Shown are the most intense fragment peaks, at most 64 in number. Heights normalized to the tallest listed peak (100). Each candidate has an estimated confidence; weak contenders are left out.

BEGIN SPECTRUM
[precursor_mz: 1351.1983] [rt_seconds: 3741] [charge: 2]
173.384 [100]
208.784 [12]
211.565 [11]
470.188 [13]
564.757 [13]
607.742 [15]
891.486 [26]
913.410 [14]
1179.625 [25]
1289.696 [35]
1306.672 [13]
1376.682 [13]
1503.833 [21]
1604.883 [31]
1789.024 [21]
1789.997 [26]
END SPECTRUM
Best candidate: ASWPDEQVALTTIGELVSTISDLGAK, about even
Measured neutral mass: 2700.382 Da
What each peak is: 470.188 int. PDEQ | 891.486 y9 | 913.410 b8 | 1289.696 y13 | 1306.672 y25-H2O++ | 1503.833 y15 | 1604.883 y16 | 1789.024 y18

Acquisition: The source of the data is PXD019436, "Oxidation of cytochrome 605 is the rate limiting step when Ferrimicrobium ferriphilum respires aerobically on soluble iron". Sample organism: Ferrimicrobium acidiphilum DSM 19497. Experimental condition: strain: DSM 19497; material: cells. Protease: trypsin. Measured on Orbitrap Fusion (HCD).